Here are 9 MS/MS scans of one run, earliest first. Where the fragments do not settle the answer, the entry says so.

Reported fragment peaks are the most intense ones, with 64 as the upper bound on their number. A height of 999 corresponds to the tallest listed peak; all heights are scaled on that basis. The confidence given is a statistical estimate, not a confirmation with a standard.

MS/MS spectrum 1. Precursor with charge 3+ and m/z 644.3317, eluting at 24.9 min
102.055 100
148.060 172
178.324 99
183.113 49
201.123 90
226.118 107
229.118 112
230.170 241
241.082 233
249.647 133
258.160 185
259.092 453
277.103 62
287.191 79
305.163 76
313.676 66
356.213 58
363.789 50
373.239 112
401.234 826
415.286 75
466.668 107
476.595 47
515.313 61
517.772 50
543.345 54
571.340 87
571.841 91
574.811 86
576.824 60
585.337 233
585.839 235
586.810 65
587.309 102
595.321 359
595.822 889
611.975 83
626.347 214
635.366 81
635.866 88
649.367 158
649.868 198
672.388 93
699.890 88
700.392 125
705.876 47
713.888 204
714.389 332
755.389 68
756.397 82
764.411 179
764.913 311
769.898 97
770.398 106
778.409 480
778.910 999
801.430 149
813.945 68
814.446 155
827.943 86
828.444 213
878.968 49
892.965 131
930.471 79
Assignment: (+229.16)-GNPQEGK(+229.16)QEEVEE
P(correct): 0.99
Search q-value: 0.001
Measured neutral mass: 1929.973 Da
Fragment assignments: 148.060 -> y1, 277.103 -> y2, 287.191 -> b1, 401.234 -> b2, 626.347 -> b4, 755.389 -> b5, 585.337 -> b7++, 649.367 -> b8++, 713.888 -> b9++, 778.409 -> b10++, 827.943 -> b11++, 259.092 -> y2-H2O, 576.824 -> b7-NH3++, 769.898 -> b10-NH3++, 373.239 -> a2, 543.345 -> int. GK(+229.16)Q, 672.388 -> int. QEGK(+229.16), 102.055 -> E immonium, 230.170 -> intact tag, 585.839 -> b7++ isotope, 649.868 -> b8++ isotope, 714.389 -> b9++ isotope, 770.398 -> b10-NH3++ isotope

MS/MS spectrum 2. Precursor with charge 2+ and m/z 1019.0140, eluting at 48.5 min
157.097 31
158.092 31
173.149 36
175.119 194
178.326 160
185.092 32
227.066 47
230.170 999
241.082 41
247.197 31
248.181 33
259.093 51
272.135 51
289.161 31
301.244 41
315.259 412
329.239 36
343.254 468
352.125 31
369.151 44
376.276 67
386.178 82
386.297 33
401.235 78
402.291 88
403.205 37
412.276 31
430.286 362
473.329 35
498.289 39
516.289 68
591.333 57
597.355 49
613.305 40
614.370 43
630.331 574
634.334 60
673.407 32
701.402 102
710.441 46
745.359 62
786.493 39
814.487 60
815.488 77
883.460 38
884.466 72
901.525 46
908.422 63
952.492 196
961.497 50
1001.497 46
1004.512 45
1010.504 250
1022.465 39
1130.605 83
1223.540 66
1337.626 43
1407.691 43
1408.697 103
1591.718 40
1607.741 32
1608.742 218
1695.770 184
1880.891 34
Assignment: (+229.16)-ISPSSLSNNYN(+0.98)NINNR
P(correct): 0.99
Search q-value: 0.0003
Measured neutral mass: 2036.013 Da
Fragment assignments: 175.119 -> y1, 289.161 -> y2, 403.205 -> y3, 516.289 -> y4, 630.331 -> y5, 745.359 -> y6, 908.422 -> y7, 1022.465 -> y8, 1223.540 -> y10, 1607.741 -> y14, 343.254 -> b1, 430.286 -> b2, 614.370 -> b4, 701.402 -> b5, 814.487 -> b6, 901.525 -> b7, 1407.691 -> b11, 158.092 -> y1-NH3, 272.135 -> y2-NH3, 386.178 -> y3-NH3, 613.305 -> y5-NH3, 412.276 -> b2-H2O, 315.259 -> a1, 402.291 -> a2, 673.407 -> a5, 786.493 -> a6, 1010.504 -> prec-NH3++, 157.097 -> int. SP-CO, 185.092 -> int. SP, 230.170 -> intact tag

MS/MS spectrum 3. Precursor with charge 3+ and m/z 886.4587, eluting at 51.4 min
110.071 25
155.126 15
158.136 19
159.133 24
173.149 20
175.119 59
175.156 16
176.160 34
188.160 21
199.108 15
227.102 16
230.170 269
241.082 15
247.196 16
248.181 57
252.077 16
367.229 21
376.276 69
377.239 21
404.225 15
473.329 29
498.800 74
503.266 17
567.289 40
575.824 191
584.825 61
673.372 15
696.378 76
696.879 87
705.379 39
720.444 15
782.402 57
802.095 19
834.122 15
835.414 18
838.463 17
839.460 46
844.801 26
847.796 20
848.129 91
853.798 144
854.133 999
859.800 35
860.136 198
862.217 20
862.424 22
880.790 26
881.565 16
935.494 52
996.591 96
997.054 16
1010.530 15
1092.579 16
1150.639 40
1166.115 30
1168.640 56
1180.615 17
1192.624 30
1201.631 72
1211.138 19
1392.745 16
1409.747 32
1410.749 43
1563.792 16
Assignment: (+229.16)-FFK(+229.16)N(+0.98)GDT(+79.97)ASPK(+229.16)EYTAGR
P(correct): 0.90
Measured neutral mass: 2656.354 Da
Fragment assignments: 175.119 -> y1, 404.225 -> y4, 567.289 -> y5, 1150.639 -> y8, 575.824 -> y8++, 377.239 -> b1, 881.565 -> b3, 996.591 -> b4, 498.800 -> b4++, 1168.640 -> b6, 584.825 -> b6++, 696.378 -> y11-H3PO4++, 1563.792 -> y13-H3PO4, 782.402 -> y13-H3PO4++, 1409.747 -> b9-H3PO4, 705.379 -> b9-H3PO4++, 997.054 -> b12-H3PO4++, 853.798 -> prec-H3PO4+++, 880.790 -> prec-NH3+++, 230.170 -> intact tag, 696.879 -> y11-H3PO4++ isotope, 1410.749 -> b9-H3PO4 isotope

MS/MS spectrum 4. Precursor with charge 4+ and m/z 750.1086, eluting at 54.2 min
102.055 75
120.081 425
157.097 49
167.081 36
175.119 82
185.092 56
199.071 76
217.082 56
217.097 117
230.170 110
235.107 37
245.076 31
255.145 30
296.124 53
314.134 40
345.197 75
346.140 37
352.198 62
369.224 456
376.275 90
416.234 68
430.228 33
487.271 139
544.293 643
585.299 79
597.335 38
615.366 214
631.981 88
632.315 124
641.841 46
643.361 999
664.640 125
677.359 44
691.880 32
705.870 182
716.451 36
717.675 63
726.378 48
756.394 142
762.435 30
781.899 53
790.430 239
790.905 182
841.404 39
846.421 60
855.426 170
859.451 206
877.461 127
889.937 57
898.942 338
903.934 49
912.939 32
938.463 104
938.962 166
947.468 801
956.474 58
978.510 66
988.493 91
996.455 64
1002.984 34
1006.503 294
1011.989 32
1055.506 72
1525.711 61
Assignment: (+229.16)-N(+0.98)AAGVFSEPSES(+79.97)TGAITARDEVEPPR
P(correct): 0.90
Measured neutral mass: 2996.405 Da
Fragment assignments: 175.119 -> y1, 369.224 -> y3, 597.335 -> y5, 726.378 -> y6, 841.404 -> y7, 585.299 -> y10++, 641.841 -> y11++, 677.359 -> y12++, 705.870 -> y13++, 756.394 -> y14++, 996.455 -> y18++, 664.640 -> y18+++, 345.197 -> b1, 416.234 -> b2, 487.271 -> b3, 544.293 -> b4, 643.361 -> b5, 790.430 -> b6, 877.461 -> b7, 1006.503 -> b8, 255.145 -> y2-NH3, 352.198 -> y3-NH3, 790.905 -> y15-H3PO4++, 855.426 -> y16-H3PO4++, 898.942 -> y17-H3PO4++, 947.468 -> y18-H3PO4++, 1011.989 -> y19-H3PO4++, 1055.506 -> y20-H3PO4++, 859.451 -> b7-H2O, 988.493 -> b8-H2O, 615.366 -> a5, 762.435 -> a6, 978.510 -> a8, 157.097 -> int. GV, 167.081 -> int. PS-H2O, 185.092 -> int. PS, 199.071 -> int. SE-H2O, 217.082 -> int. SE, 217.097 -> int. FS-H2O, 235.107 -> int. FS, 245.076 -> int. DE, 296.124 -> int. SEP-H2O, 314.134 -> int. SEP, 102.055 -> E immonium, 120.081 -> F immonium, 230.170 -> intact tag

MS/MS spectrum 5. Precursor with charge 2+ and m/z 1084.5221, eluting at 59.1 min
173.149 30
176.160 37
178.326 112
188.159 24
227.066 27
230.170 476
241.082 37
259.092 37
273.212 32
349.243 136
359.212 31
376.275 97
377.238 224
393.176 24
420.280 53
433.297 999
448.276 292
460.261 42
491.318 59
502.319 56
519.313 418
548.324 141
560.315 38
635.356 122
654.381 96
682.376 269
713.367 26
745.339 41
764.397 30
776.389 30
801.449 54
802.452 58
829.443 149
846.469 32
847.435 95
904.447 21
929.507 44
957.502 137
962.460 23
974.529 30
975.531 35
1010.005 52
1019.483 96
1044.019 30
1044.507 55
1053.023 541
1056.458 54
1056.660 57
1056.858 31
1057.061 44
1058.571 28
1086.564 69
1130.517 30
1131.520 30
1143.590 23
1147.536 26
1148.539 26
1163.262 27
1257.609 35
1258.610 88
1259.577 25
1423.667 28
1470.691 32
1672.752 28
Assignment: (+229.16)-FAAYFQQGDM(+15.99)ESN(+0.98)GK(+229.16)
P(correct): 0.99
Measured neutral mass: 2167.030 Da
Fragment assignments: 376.275 -> y1, 433.297 -> y2, 548.324 -> y3, 635.356 -> y4, 764.397 -> y5, 377.238 -> b1, 448.276 -> b2, 519.313 -> b3, 682.376 -> b4, 829.443 -> b5, 957.502 -> b6, 1257.609 -> b9, 847.435 -> y6-CH4SO, 962.460 -> y7-CH4SO, 1019.483 -> y8-CH4SO, 1147.536 -> y9-CH4SO, 349.243 -> a1, 420.280 -> a2, 491.318 -> a3, 654.381 -> a4, 801.449 -> a5, 929.507 -> a6, 230.170 -> intact tag, 1148.539 -> y9-CH4SO isotope

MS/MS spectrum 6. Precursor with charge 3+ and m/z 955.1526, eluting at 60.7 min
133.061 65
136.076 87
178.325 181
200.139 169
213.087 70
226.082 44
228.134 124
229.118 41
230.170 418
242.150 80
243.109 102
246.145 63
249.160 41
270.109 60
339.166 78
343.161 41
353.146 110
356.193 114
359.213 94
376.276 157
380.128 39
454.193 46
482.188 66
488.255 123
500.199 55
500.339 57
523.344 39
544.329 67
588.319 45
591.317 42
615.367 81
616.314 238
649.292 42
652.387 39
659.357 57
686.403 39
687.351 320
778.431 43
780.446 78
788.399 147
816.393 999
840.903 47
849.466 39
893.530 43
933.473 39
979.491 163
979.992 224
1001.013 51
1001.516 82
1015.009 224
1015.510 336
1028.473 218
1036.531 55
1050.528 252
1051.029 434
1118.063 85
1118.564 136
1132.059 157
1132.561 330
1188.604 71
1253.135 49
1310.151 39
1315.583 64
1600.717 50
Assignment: (+229.16)-EEQAEPDGTEVADK(+229.16)AAYLQNLN
P(correct): 0.99
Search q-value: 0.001
Measured neutral mass: 2862.436 Da
Fragment assignments: 133.061 -> y1, 246.145 -> y2, 359.213 -> b1, 488.255 -> b2, 616.314 -> b3, 687.351 -> b4, 816.393 -> b5, 1028.473 -> b7, 1315.583 -> b10, 1600.717 -> b13, 979.491 -> b14++, 1015.009 -> b15++, 1050.528 -> b16++, 1132.059 -> b17++, 1188.604 -> b18++, 228.134 -> y2-H2O, 229.118 -> y2-NH3, 343.161 -> y3-NH3, 588.319 -> a3, 659.357 -> a4, 788.399 -> a5, 213.087 -> int. PD, 242.150 -> int. LQ, 243.109 -> int. QN, 270.109 -> int. PDG, 356.193 -> int. LQN, 500.199 -> int. PDGTE, 500.339 -> int. K(+229.16)AA, 544.329 -> int. ADK(+229.16), 615.367 -> int. ADK(+229.16)A, 136.076 -> Y immonium, 230.170 -> intact tag, 979.992 -> b14++ isotope, 1015.510 -> b15++ isotope, 1051.029 -> b16++ isotope, 1132.561 -> b17++ isotope

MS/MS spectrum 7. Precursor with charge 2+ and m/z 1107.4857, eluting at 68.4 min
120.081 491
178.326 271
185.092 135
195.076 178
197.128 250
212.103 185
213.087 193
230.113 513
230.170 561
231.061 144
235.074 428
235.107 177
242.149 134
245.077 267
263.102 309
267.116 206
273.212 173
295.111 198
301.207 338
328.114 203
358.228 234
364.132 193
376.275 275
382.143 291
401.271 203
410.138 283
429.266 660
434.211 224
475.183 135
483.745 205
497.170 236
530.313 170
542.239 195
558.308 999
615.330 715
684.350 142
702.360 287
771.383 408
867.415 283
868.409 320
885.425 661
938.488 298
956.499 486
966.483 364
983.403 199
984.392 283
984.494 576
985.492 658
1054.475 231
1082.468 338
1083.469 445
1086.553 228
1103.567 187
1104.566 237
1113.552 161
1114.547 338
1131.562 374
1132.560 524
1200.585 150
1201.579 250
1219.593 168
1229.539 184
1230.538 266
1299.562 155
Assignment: (+229.16)-AGAEGSS(+79.97)NVFSM(+15.99)FDQTQI
P(correct): 0.95
Runners-up: (+229.16)-AGAEGS(+79.97)SNVFSM(+15.99)FDQTQI (0.05)
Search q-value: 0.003
Measured neutral mass: 2212.957 Da
Fragment assignments (first sequence): 301.207 -> b1, 358.228 -> b2, 429.266 -> b3, 558.308 -> b4, 615.330 -> b5, 702.360 -> b6, 983.403 -> b8, 1082.468 -> b9, 1229.539 -> b10, 242.149 -> y2-H2O, 684.350 -> b6-H2O, 771.383 -> b7-H3PO4, 885.425 -> b8-H3PO4, 984.494 -> b9-H3PO4, 1131.562 -> b10-H3PO4, 273.212 -> a1, 401.271 -> a3, 530.313 -> a4, 1054.475 -> a9, 364.132 -> int. FSM(+15.99)-H2O, 382.143 -> int. FSM(+15.99), 410.138 -> int. M(+15.99)FD, 497.170 -> int. SM(+15.99)FD, 120.081 -> F immonium, 230.170 -> intact tag, 985.492 -> b9-H3PO4 isotope, 1083.469 -> b9 isotope, 1132.560 -> b10-H3PO4 isotope, 1230.538 -> b10 isotope

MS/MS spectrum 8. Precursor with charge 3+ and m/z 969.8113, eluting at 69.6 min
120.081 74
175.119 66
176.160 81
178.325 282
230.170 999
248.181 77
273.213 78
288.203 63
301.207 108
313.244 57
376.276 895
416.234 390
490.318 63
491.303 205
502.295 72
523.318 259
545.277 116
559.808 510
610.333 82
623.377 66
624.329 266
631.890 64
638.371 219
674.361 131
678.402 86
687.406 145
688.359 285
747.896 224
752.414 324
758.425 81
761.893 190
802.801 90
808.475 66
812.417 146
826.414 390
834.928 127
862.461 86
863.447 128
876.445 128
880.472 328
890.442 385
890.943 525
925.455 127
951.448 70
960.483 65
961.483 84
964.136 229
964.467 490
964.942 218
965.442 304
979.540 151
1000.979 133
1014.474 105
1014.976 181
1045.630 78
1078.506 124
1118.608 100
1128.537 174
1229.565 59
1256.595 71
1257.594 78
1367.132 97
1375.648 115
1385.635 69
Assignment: (+229.16)-ADETK(+229.16)DEQFEQC(+45.99)VQNFN(+0.98)K(+229.16)
P(correct): 0.98
Measured neutral mass: 2906.412 Da
Fragment assignments: 376.276 -> y1, 491.303 -> y2, 638.371 -> y3, 752.414 -> y4, 880.472 -> y5, 979.540 -> y6, 1128.537 -> y7, 1256.595 -> y8, 1385.635 -> y9, 301.207 -> b1, 416.234 -> b2, 545.277 -> b3, 502.295 -> b5++, 1118.608 -> b6, 559.808 -> b6++, 624.329 -> b7++, 688.359 -> b8++, 761.893 -> b9++, 826.414 -> b10++, 890.442 -> b11++, 964.942 -> b12++, 1014.474 -> b13++, 1078.506 -> b14++, 863.447 -> y5-NH3, 273.213 -> a1, 964.136 -> prec-NH3+++, 120.081 -> F immonium, 230.170 -> intact tag, 890.943 -> b11++ isotope, 964.467 -> prec-NH3+++ isotope, 965.442 -> b12++ isotope, 1014.976 -> b13++ isotope, 1257.594 -> y8 isotope

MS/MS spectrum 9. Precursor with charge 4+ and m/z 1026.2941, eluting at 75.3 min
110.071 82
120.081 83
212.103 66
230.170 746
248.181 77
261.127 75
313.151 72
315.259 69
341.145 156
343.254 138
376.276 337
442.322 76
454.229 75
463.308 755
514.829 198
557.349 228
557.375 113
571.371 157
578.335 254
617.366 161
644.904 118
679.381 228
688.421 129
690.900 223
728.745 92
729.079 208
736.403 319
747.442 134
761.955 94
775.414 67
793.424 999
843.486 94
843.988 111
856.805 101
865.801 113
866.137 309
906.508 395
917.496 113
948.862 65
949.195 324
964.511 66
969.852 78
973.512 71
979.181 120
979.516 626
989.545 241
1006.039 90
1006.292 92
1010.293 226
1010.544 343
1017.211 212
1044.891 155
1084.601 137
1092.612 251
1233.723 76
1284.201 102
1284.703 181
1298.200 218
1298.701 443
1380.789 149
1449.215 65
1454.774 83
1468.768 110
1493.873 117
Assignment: (+229.16)-LVDK(+229.16)NIFSFYLNRDPEGQPGGELM(+15.99)LGGTDSK(+229.16) as its M+1 isotope
P(correct): 0.45
Runners-up: (+229.16)-LVDK(+229.16)NIFSFYLNRDPEGQP(+15.99)GGELMLGGTDSK(+229.16) as its M+1 isotope (0.30); (+229.16)-LVDK(+229.16)NIFSFYLNRDPEGQ(+0.98)PGGELM(+15.99)LGGTDSK(+229.16) (0.20)
Measured neutral mass: 4101.147 Da (M+1 peak)
Fragment assignments (first sequence): 376.276 -> y1, 463.308 -> y2, 578.335 -> y3, 679.381 -> y4, 736.403 -> y5, 793.424 -> y6, 906.508 -> y7, 343.254 -> b1, 442.322 -> b2, 557.349 -> b3, 514.829 -> b5++, 571.371 -> b6++, 644.904 -> b7++, 688.421 -> b8++, 761.955 -> b9++, 843.486 -> b10++, 1092.612 -> b14++, 728.745 -> b14+++, 1298.200 -> b18++, 865.801 -> b18+++, 979.181 -> b22+++, 775.414 -> y6-H2O, 989.545 -> y8-CH4SO, 315.259 -> a1, 212.103 -> int. PGG, 261.127 -> int. LM(+15.99), 341.145 -> int. PGGE, 454.229 -> int. PGGEL, 120.081 -> F immonium, 230.170 -> intact tag, 729.079 -> b14+++ isotope, 843.988 -> b10++ isotope, 866.137 -> b18+++ isotope, 979.516 -> b22+++ isotope, 1298.701 -> b18++ isotope

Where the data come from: In terms of species, the sample is from Mus musculus. Sample conditions: strain: C57BL/6J; material: quadriceps muscle; extract: TiO2 phosphopeptide enrichment (acetyl-lysine flow-through); sex: male; mixed groups: young, aged, aged + Corylin, pooled reference. The protein sample was treated with trypsin for digestion. Spectrometer: Orbitrap Fusion Lumos.